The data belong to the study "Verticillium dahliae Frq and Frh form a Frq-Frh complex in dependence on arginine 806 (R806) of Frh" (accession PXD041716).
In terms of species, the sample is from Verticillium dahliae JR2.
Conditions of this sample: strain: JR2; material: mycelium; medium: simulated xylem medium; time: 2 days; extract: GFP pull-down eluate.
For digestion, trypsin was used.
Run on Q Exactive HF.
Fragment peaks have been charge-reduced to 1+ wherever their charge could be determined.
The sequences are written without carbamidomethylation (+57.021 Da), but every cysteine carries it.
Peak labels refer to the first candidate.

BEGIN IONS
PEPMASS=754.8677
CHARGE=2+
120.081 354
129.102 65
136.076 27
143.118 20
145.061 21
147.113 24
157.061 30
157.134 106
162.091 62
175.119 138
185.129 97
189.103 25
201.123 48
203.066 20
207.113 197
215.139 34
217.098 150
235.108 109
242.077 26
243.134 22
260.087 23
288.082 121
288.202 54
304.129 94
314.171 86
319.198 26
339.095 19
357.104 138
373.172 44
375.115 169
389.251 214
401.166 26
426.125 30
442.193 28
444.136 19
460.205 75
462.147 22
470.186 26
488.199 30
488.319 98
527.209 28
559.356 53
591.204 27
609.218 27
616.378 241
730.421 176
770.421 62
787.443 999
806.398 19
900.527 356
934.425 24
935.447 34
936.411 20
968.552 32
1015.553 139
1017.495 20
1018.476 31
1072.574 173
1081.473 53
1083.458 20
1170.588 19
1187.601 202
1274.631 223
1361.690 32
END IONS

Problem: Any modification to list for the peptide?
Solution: Yes, deamidation on N4.

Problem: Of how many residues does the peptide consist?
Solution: Residue count: 15.

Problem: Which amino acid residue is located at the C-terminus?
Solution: The residue is arginine (R).

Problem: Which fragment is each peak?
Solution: y(1) = 175.119, y(2) = 288.202, y(3) = 389.251, y(4) = 488.319, y(5) = 559.356, y(6) = 616.378, y(7) = 730.421, y(8) = 787.443, y(9) = 900.527, y(10) = 1015.553, y(11) = 1072.574, y(12) = 1187.601, y(13) = 1274.631, b(2) = 235.108, b(6) = 609.218, y(8)-NH3 = 770.421, b(2)-H2O = 217.098, b(3)-H2O = 304.129, b(6)-H2O = 591.204, a(2) = 207.113, int(VT) = 201.123, int(SN(deam)) = 203.066, int(TL) = 215.139, int(SN(deam)G-H2O) = 242.077, int(SN(deam)G) = 260.087, int(N(deam)GD) = 288.082, int(SN(deam)GD) = 375.115, int(N(deam)GDI) = 401.166, imm(F) = 120.081

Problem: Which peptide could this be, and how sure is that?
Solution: FSSN(deam)GDIGNGAVTLR
Probability correct: 0.99

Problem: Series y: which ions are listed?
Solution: y1, y2, y3, y4, y5, y6, y7, y8, y9, y10, y11, y12 and y13.

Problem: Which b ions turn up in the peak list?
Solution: b2 and b6.

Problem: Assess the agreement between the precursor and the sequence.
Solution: Expected m/z 754.8706; deviation -3.9 ppm.